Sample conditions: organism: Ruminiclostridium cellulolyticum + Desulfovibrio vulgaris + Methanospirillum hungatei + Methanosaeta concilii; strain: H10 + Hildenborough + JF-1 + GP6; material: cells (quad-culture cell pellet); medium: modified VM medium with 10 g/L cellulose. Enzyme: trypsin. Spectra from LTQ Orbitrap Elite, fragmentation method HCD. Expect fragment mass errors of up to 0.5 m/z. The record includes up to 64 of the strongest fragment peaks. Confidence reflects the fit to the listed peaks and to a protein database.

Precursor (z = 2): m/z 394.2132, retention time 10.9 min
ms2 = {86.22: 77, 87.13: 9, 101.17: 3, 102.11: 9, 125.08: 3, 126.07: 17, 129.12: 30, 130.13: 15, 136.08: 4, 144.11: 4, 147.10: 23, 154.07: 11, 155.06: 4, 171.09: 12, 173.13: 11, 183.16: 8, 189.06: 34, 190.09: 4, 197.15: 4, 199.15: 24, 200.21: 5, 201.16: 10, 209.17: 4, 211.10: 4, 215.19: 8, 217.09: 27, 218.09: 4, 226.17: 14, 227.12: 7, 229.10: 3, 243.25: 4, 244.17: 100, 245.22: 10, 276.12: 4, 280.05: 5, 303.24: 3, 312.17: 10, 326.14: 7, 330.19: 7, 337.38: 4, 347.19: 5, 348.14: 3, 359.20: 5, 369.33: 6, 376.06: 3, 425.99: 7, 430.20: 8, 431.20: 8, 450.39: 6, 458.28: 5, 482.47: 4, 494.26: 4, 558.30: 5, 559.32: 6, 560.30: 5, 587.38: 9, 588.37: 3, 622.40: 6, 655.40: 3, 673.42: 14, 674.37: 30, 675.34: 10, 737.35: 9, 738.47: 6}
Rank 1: LSEVDPK (confidence 99%)
PTMs: none | Molecular formula: C34H58N8O13 | Calculated monoisotopic mass: 786.4123 Da | Precursor mass error: -0.6 ppm | Bond coverage: 6 of 6 | Protein: rRNA biogenesis protein rrp5, putative (Ccel_2860, B8I854) | Organism: Ruminiclostridium cellulolyticum | Residues the ladder does not order: none
Matched peaks:
- 244.17: y2
- 129.12: y1-H2O
- 674.37: y6
- 147.10: y1
- 226.17: y2-H2O
- 173.13: a2
- 675.34: y6 13C
- 201.16: b2
- 312.17: b3-H2O
- 587.38: y5
- 183.16: b2-H2O
- 330.19: b3
- 359.20: y3
- 458.28: y4
- 588.37: y5 13C